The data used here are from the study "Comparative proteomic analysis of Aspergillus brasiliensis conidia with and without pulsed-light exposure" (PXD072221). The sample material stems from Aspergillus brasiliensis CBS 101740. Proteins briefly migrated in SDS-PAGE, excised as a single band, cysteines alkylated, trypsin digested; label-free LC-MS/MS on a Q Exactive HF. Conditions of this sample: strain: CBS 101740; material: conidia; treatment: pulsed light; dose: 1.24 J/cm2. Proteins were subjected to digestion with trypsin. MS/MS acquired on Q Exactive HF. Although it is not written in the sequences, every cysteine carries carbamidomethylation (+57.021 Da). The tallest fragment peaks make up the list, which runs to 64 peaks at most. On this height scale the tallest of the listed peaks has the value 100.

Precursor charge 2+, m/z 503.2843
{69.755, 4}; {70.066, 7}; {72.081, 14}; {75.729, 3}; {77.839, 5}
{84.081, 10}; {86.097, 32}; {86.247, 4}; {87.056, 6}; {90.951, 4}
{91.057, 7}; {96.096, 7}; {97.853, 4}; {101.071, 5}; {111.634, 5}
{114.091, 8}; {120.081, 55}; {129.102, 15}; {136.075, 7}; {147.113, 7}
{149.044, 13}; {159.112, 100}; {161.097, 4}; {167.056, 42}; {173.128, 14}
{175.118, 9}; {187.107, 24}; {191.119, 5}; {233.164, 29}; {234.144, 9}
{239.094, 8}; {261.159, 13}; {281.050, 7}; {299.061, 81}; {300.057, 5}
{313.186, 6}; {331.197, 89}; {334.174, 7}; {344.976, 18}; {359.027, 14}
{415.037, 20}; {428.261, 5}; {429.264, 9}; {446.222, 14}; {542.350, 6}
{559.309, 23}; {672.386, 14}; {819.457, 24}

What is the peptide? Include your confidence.
SVFIIDPSK, 99%

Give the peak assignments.
70.066 (imm P) | 72.081 (imm V) | 84.081 (imm K-NH3) | 86.097 (imm L/I) | 120.081 (imm F) | 129.102 (y1-H2O) | 147.113 (y1) | 159.112 (a2) | 187.107 (b2) | 233.164 (internal FI-CO) | 234.144 (y2) | 261.159 (internal FI) | 313.186 (y3-H2O) | 331.197 (y3) | 334.174 (b3) | 446.222 (y4) | 559.309 (y5) | 672.386 (y6) | 819.457 (y7)

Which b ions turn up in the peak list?
b2 and b3.

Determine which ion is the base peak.
m/z: 159.112 | Ion: a2 | Description: the first 2 residues (SV), charge 1+, minus CO